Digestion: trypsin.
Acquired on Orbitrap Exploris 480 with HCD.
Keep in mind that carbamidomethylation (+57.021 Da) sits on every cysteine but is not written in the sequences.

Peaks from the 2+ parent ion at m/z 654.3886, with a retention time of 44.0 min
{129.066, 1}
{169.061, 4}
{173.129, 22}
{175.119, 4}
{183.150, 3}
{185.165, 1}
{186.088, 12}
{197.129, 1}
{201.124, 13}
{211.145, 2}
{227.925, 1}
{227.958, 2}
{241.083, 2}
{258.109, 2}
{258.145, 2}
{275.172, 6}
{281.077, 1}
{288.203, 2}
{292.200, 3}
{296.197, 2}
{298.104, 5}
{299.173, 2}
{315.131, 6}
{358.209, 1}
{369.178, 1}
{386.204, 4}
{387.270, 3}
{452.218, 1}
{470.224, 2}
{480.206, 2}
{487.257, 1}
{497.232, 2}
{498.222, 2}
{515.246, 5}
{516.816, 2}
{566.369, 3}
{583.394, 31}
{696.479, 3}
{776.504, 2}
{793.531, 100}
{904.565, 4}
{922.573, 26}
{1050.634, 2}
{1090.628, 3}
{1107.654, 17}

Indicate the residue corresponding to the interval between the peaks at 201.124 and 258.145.
Difference 57.021, in line with glycine (G) (residue mass 57.021).

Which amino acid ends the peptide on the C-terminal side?
That is arginine (R).

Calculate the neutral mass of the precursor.
Computed: 1306.763 Da. Method: (m/z − 1.00728) × 2.

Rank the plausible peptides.
SLGQEPIPVVLR
Confidence in the match: confident

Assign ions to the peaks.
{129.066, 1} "unknown"
{169.061, 4} "unknown"
{173.129, 22} "a2"
{175.119, 4} "y1"
{183.150, 3} "int(PI-CO)"
{185.165, 1} "unknown"
{186.088, 12} "int(GQ)"
{197.129, 1} "int(PV)"
{201.124, 13} "b2"
{211.145, 2} "int(PI)"
{227.925, 1} "unknown"
{227.958, 2} "unknown"
{241.083, 2} "unknown"
{258.109, 2} "int(QE)"
{258.145, 2} "b3"
{275.172, 6} "unknown"
{281.077, 1} "unknown"
{288.203, 2} "y2"
{292.200, 3} "unknown"
{296.197, 2} "int(PVV)"
{298.104, 5} "unknown"
{299.173, 2} "int(LGQ)"
{315.131, 6} "int(GQE)"
{358.209, 1} "a4"
{369.178, 1} "b4-NH3"
{386.204, 4} "b4"
{387.270, 3} "y3"
{452.218, 1} "unknown"
{470.224, 2} "unknown"
{480.206, 2} "unknown"
{487.257, 1} "unknown"
{497.232, 2} "b5-H2O"
{498.222, 2} "b5-NH3"
{515.246, 5} "b5"
{516.816, 2} "y9-H2O++"
{566.369, 3} "y5-NH3"
{583.394, 31} "y5"
{696.479, 3} "y6"
{776.504, 2} "y7-NH3"
{793.531, 100} "y7"
{904.565, 4} "y8-H2O"
{922.573, 26} "y8"
{1050.634, 2} "y9"
{1090.628, 3} "y10-NH3"
{1107.654, 17} "y10"

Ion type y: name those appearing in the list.
y1, y2, y3, y5, y6, y7, y8, y9 and y10.